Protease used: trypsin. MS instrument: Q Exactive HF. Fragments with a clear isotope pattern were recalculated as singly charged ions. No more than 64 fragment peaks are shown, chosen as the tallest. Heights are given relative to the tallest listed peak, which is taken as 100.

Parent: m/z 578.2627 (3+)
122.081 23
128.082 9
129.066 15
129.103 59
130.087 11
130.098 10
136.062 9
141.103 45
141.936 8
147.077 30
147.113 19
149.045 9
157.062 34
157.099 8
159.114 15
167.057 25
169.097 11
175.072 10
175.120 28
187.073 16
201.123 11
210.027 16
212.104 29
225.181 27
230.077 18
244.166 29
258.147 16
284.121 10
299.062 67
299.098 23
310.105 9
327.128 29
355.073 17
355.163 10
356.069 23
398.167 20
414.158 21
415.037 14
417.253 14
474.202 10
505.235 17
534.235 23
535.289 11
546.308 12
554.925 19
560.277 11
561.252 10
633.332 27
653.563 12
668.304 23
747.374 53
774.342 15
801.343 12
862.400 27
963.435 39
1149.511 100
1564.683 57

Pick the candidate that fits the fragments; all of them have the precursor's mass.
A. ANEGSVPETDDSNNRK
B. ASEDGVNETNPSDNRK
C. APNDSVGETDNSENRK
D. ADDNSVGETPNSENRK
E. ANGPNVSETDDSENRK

The peptide is APNDSVGETDNSENRK (C). Count the b and y ions that match: 3 for A, 2 for B, 10 for C, 6 for D and 5 for E.

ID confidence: confident
Explained peaks:
| m/z | ion |
|---|---|
| 129.103 | y1-H2O |
| 130.087 | y1-NH3 |
| 141.103 | a2 |
| 147.113 | y1 |
| 169.097 | b2 |
| 327.128 | PND internal |
| 398.167 | b4 |
| 414.158 | PNDS internal |
| 417.253 | y3 |
| 633.332 | y5 |
| 668.304 | y12++ |
| 747.374 | y6 |
| 862.400 | y7 |
| 1149.511 | y10 |
| 1564.683 | y14 |